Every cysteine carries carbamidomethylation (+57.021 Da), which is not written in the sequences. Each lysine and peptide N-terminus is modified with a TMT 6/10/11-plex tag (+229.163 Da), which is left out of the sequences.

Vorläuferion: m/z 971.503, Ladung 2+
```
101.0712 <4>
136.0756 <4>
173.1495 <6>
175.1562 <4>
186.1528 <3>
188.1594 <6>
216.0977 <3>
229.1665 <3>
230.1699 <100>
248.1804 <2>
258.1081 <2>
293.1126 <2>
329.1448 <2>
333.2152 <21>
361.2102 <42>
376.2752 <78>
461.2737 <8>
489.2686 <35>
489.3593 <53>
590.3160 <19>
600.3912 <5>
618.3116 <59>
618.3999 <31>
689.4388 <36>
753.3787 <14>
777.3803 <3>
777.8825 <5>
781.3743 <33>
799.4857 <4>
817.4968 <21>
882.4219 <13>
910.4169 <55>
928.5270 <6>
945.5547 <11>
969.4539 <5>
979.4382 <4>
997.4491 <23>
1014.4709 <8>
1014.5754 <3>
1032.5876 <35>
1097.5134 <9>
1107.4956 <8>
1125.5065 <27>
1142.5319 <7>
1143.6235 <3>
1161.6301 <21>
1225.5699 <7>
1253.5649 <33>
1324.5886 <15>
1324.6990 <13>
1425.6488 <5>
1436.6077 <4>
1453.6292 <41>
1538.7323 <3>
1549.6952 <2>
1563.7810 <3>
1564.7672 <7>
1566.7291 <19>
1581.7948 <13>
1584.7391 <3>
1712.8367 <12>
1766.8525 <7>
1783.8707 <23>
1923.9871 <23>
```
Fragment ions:
376.2752 → y1
489.3593 → y2
618.3999 → y3
689.4388 → y4
817.4968 → y5
945.5547 → y6
1032.5876 → y7
1161.6301 → y8
1324.6990 → y9
1581.7948 → y11
361.2102 → b1
489.2686 → b2
618.3116 → b3
781.3743 → b4
910.4169 → b5
997.4491 → b6
1125.5065 → b7
1253.5649 → b8
1566.7291 → b11
600.3912 → y3-18
799.4857 → y5-18
928.5270 → y6-17
1014.5754 → y7-18
1143.6235 → y8-18
1563.7810 → y11-18
1564.7672 → y11-17
979.4382 → b6-18
1107.4956 → b7-18
1436.6077 → b10-17
1549.6952 → b11-17
333.2152 → a1
461.2737 → a2
590.3160 → a3
753.3787 → a4
882.4219 → a5
969.4539 → a6
1097.5134 → a7
1225.5699 → a8
1538.7323 → a11
216.0977 → SQ internal
258.1081 → QE internal
293.1126 → EY internal
329.1448 → QAE internal
101.0712 → Imm-Q
136.0756 → Imm-Y
230.1699 → tag ion
Call: MQEYESQQAEIK
Chance of being right: 99%
Also possible: none
PTMs: only the fixed ones
Explained intensity: 84%
Bonds covered: 11 of 11
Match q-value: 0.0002
Measured neutral mass: 1940.991 Da
Order taken from the database: none

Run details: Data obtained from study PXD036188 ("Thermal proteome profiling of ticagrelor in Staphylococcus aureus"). organism=Staphylococcus aureus. Experimental condition: tmt mix: ticagrelor doses and temperatures (2D thermal proteome profiling). The protein sample was treated with trypsin for digestion. These spectra were measured on Q Exactive.